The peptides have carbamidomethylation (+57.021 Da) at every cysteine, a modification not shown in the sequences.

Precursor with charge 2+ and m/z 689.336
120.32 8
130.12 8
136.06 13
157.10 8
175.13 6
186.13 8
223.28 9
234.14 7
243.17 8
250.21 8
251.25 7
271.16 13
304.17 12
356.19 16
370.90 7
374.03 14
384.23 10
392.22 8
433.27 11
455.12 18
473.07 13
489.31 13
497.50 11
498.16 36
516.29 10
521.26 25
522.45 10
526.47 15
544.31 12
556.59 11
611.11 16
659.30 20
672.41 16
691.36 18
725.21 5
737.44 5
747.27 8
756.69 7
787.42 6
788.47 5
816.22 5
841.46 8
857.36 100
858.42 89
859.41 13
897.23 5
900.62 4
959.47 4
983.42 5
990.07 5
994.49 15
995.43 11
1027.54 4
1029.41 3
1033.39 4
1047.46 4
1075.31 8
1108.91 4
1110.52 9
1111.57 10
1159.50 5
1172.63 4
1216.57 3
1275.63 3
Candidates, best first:
  [Acetyl]-DLLHPTPEEER, 0.75
Observed mass: 1376.657 Da
Peak annotations: 130.12 (a_1); 157.10 (y_1-H2O); 175.13 (y_1); 243.17 (a_2); 271.16 (b_2); 304.17 (y_2); 356.19 (a_3); 384.23 (b_3); 433.27 (y_3); 498.16 (y_8 2+); 521.26 (b_4); 522.45 (b_4 13C); 544.31 (y_4-H2O); 611.11 (y_10 2+); 659.30 (y_5); 691.36 (a_6); 857.36 (y_7); 994.49 (y_8); 995.43 (y_8 13C)

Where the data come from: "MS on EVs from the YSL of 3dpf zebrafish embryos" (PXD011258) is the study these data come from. The sample originates from Danio rerio. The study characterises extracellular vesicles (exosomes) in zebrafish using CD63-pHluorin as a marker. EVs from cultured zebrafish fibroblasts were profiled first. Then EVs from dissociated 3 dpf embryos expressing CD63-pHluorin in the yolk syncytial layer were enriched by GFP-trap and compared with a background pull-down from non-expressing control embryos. Recorded for this sample: material: extracellular vesicles. Proteins were subjected to digestion with trypsin. These are HCD spectra acquired on LTQ Orbitrap. Fragment masses are of low resolution, good to about 0.5 m/z.